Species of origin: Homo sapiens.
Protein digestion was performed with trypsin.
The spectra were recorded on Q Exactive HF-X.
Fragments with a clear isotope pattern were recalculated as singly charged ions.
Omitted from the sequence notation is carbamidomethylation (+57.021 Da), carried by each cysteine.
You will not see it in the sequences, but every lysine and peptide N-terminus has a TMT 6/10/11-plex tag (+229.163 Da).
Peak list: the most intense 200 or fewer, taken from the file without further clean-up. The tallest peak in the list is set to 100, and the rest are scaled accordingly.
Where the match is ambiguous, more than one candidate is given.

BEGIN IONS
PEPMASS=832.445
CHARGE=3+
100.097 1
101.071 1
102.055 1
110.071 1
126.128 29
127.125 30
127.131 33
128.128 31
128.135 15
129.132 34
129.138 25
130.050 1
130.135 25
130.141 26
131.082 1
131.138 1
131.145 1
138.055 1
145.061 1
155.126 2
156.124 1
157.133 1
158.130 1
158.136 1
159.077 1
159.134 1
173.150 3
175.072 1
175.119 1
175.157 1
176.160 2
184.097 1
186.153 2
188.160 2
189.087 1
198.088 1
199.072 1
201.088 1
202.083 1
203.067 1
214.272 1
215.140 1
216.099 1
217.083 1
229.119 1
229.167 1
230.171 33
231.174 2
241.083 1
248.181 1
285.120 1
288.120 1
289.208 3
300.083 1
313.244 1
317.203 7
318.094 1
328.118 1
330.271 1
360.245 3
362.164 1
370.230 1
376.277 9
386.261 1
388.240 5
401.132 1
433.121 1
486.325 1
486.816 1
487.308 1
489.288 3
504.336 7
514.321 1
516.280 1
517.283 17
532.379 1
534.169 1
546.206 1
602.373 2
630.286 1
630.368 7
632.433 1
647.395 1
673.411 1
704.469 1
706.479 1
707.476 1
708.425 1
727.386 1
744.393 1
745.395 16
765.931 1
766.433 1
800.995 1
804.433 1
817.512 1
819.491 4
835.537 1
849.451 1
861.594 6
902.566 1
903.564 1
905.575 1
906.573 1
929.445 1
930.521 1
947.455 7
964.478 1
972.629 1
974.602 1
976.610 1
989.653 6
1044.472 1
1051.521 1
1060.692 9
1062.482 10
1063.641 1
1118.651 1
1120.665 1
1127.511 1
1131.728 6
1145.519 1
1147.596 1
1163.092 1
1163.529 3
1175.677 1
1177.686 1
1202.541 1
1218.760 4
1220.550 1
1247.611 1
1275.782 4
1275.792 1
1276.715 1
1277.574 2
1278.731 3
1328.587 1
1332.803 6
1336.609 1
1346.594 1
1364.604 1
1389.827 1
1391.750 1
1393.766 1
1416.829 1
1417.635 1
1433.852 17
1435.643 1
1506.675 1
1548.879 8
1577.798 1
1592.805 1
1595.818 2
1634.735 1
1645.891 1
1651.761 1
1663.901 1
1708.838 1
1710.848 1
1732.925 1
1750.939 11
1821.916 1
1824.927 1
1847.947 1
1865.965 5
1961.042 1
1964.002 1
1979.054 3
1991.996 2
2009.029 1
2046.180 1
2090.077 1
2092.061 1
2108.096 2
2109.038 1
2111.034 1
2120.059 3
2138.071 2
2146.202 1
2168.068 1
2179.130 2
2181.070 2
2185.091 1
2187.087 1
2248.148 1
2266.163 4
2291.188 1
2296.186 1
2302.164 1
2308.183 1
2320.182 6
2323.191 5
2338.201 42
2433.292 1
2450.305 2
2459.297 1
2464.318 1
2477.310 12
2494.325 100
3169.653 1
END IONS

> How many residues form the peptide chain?
The peptide has 18 residues.

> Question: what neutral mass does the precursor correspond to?
2494.313 Da, which is the difference m/z − 1.00728 multiplied by 3.

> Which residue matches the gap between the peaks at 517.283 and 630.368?
The interval measures 113.085 and matches leucine or isoleucine (L/I), residue mass 113.084.

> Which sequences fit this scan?
SAEIDSDDTGGSAAQKQK (high)

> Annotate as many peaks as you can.
  101.071 Q immonium
  102.055 E immonium
  126.128 reporter
  127.125 reporter
  127.131 reporter
  128.128 reporter
  128.135 reporter
  129.132 reporter
  129.138 reporter
  130.135 reporter
  130.141 reporter
  131.082 int(TG-28)
  131.138 reporter
  131.145 reporter
  145.061 int(GS)
  159.077 int(TG)
  175.072 int(DS-28)
  189.087 int(DT-28)
  198.088 int(TGG-18)
  199.072 int(DT-18)
  201.088 int(AE)
  202.083 int(GGS)
  203.067 int(DS)
  216.099 int(TGG)
  217.083 int(DT)
  229.119 int(ID)
  230.171 intact tag
  231.174 intact tag M+1
  289.208 a1
  300.083 int(DSD-18)
  317.203 b1
  318.094 int(DSD)
  360.245 a2
  370.230 b2-18
  376.277 y1
  388.240 b2
  433.121 int(DSDD)
  486.325 y2-18
  486.816 y4-17^2
  487.308 y2-17
  489.288 a3
  504.336 y2
  517.283 b3
  602.373 a4
  630.368 b4
  708.425 y10-18^2
  727.386 b5-18
  745.395 b5
  765.931 y11-18^2
  766.433 y11-18^2 M+1
  861.594 y3
  929.445 b7-18
  947.455 b7
  972.629 y4-17
  989.653 y4
  1044.472 b8-18
  1051.521 b17-18^2
  1060.692 y5
  1062.482 b8
  1131.728 y6
  1145.519 b9-18
  1163.529 b9
  1202.541 b10-18
  1218.760 y7
  1220.550 b10
  1275.782 y8
  1277.574 b11
  1332.803 y9
  1336.609 a12
  1346.594 b12-18
  1364.604 b12
  1416.829 y10-17
  1417.635 b13-18
  1433.852 y10
  1435.643 b13
  1506.675 b14
  1548.879 y11
  1634.735 b15
  1645.891 y12-18
  1663.901 y12
  1732.925 y13-18
  1750.939 y13
  1847.947 y14-18
  1865.965 y14
  1961.042 y15-18
  1964.002 a16
  1979.054 y15
  1991.996 b16
  2090.077 y16-18
  2092.061 a17
  2108.096 y16
  2120.059 b17
  2179.130 y17

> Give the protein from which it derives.
Kinesin-1 heavy chain (KIF5B, P33176), residues 814 to 831.

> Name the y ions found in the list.
y1, y2, y3, y4, y5, y6, y7, y8, y9, y10, y11, y12, y13, y14, y15, y16 and y17.

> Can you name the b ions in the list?
b1, b2, b3, b4, b5, b7, b8, b9, b10, b11, b12, b13, b14, b15, b16 and b17.